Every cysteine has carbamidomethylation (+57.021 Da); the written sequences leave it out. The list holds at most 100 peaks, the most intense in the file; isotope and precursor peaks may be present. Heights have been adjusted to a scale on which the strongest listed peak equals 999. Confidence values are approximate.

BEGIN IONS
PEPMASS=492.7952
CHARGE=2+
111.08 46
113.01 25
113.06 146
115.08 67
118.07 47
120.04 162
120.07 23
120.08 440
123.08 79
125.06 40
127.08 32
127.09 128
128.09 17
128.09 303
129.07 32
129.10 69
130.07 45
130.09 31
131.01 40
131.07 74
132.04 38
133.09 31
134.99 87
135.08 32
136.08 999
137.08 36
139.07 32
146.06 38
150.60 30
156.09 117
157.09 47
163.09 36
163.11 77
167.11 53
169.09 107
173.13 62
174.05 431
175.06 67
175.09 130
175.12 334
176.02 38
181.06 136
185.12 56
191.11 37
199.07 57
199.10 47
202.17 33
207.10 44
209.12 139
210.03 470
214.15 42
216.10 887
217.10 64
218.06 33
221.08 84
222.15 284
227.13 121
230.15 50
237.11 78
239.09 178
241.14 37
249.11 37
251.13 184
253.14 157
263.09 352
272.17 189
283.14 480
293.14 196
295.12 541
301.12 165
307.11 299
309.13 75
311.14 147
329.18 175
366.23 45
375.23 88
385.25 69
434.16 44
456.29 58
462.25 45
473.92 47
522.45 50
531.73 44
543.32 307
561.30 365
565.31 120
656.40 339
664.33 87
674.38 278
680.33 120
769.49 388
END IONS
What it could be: {"SQLLSAIPR": "99%"}
Calculated mass: 983.5764 Da; Order not fixed by the main ion series: S1-Q2
Labelled peaks:
m/z 175.12: y1
m/z 199.07: b2-NH3
m/z 216.10: b2
m/z 217.10: b2 M+1
m/z 272.17: y2
m/z 329.18: b3
m/z 385.25: y3
m/z 456.29: y4
m/z 543.32: y5
m/z 656.40: y6
m/z 769.49: y7

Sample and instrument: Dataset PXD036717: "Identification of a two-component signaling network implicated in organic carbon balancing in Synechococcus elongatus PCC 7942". Organism(s): Synechococcus elongatus PCC 7942 = FACHB-805. The protein sample was treated with trypsin for digestion. Instrument | Q Exactive. Note that fragments of known charge are reported as if singly charged.